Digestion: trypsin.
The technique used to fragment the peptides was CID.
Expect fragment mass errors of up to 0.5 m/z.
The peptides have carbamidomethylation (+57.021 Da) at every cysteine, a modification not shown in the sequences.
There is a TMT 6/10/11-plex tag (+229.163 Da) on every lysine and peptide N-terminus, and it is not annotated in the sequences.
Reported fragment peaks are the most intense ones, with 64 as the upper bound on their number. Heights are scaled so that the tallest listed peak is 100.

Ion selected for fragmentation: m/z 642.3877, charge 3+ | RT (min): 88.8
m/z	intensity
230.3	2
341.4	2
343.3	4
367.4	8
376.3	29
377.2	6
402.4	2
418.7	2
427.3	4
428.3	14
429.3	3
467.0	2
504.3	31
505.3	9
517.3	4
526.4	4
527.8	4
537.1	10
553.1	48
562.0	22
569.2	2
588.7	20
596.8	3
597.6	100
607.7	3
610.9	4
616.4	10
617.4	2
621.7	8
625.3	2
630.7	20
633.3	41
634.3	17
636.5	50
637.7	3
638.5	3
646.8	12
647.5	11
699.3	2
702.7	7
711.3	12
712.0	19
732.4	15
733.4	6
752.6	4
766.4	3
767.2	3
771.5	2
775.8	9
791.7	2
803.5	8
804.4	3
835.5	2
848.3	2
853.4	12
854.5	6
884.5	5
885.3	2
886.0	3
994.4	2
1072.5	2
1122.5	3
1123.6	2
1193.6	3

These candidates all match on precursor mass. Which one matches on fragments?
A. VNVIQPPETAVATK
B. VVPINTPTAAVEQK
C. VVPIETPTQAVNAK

Selected: B, VVPINTPTAAVEQK. Match counts for b and y ions: 2 for A, 14 for B and 4 for C.

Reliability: very high
Fragment assignments:
| m/z | ion |
|---|---|
| 376.3 | y1 |
| 377.2 | y1 isotope |
| 428.3 | b2 |
| 429.3 | b2 isotope |
| 504.3 | y2 |
| 505.3 | y2 isotope |
| 517.3 | b8-H2O++ |
| 526.4 | b8++ |
| 537.1 | y8++ |
| 553.1 | b9-H2O++ |
| 562.0 | b9++ |
| 597.6 | b10++ |
| 616.4 | y3-NH3 |
| 617.4 | y3-NH3 isotope |
| 633.3 | y3 |
| 634.3 | y3 isotope |
| 636.5 | p-H2O+++ |
| 638.5 | b4 |
| 646.8 | b11++ |
| 711.3 | b12++ |
| 732.4 | y4 |
| 733.4 | y4 isotope |
| 752.6 | b5 |
| 766.4 | b13-H2O++ |
| 775.8 | b13++ |
| 803.5 | y5 |
| 804.4 | y5 isotope |
| 835.5 | b6-H2O |
| 853.4 | b6 |
| 854.5 | b6 isotope |
| 1072.5 | y8 |
| 1122.5 | b9 |
| 1123.6 | b9 isotope |
| 1193.6 | b10 |